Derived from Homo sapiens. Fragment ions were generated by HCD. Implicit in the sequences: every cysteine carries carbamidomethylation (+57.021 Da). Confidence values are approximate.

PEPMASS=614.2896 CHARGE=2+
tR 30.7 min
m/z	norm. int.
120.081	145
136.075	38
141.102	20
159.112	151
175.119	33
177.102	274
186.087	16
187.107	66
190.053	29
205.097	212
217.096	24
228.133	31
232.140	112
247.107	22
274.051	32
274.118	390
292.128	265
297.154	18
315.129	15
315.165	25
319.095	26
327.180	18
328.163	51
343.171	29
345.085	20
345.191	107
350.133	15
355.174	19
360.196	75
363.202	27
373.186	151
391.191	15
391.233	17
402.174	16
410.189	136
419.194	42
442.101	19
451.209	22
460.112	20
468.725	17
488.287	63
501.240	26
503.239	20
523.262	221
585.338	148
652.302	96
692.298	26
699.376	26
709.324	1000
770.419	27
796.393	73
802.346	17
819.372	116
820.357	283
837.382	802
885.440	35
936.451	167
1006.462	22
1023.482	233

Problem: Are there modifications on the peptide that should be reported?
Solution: No reportable modification.

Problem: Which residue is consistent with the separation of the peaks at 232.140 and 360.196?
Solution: The peaks are 128.056 apart, matching glutamine (Q) with residue mass 128.059.

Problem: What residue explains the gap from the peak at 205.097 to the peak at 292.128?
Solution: Observed difference: 87.031. Matching residue: serine (S). Residue mass: 87.032.

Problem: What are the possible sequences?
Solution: GFSVQGEYQGR
Confidence: firm, 99%

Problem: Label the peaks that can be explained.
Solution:
ion	m/z
Imm-F	120.08
Imm-Y	136.08
SV-CO internal	159.11
y1+	175.12
a2+	177.10
QG internal	186.09
SV internal	187.11
b2+	205.10
VQ internal	228.13
y2+	232.14
b3-H2O+	274.12
b3+	292.13
SVQ-H2O internal	297.15
QGE internal	315.13
SVQ internal	315.17
y3-NH3+	343.17
GEY internal	350.13
y3+	360.20
b4-H2O+	373.19
y7-H2O++	410.19
y7++	419.19
y8++	468.73
b5-H2O+	501.24
y9-H2O++	503.24
y4+	523.26
y5+	652.30
y6-NH3+	692.30
y6+	709.32
y7-H2O+	819.37
y7-NH3+	820.36
y7+	837.38
y8+	936.45
y9-NH3+	1006.46
y9+	1023.48

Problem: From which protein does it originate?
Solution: Nectin-3 (NECTIN3, Q9NQS3), residues 110 to 120.

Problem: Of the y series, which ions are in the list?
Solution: y1, y2, y3, y4, y5, y6, y7, y8 and y9.

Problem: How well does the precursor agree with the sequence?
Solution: The expected m/z is 614.2913, making the error -2.7 ppm.